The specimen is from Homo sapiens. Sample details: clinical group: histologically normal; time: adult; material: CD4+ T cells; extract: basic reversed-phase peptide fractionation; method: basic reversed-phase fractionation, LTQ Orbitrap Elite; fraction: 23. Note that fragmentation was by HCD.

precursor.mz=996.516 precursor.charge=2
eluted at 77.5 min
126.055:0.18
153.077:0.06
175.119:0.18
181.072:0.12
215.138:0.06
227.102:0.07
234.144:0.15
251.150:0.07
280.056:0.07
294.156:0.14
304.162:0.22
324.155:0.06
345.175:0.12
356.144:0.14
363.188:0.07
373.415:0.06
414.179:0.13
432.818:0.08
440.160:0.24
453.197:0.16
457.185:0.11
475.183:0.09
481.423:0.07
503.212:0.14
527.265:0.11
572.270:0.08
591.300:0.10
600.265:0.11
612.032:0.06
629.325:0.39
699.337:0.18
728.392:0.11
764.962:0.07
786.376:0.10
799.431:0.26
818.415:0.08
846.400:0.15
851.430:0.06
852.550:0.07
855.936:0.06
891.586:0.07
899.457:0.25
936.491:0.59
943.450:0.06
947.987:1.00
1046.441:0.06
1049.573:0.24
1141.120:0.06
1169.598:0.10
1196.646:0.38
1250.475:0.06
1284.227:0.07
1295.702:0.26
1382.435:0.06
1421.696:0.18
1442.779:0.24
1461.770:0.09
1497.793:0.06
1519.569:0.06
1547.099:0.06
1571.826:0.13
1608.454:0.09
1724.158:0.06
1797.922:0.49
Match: PPPEEFVFIHAVPVEER
Chance of being right: 0.99
Elemental formula: C94H138N22O26
Calculated mass: 1991.0153 Da
Intensity explained: 60%
Bond coverage: 13 of 16
Species: Homo sapiens
Identified fragments:
y1	175.119
int. PE	227.102
int. IH	251.150
y2	304.162
int. PPE	324.155
int. PEE	356.144
int. PPEE	453.197
int. PEEF	503.212
int. PPEEF	600.265
y5	629.325
int. PPEEFV	699.337
y6	728.392
y7	799.431
y15²⁺	899.457
y8	936.491
b8	943.450
y16²⁺	947.987
y9	1049.573
y10	1196.646
y11	1295.702
y12	1442.779
y13	1571.826
y15	1797.922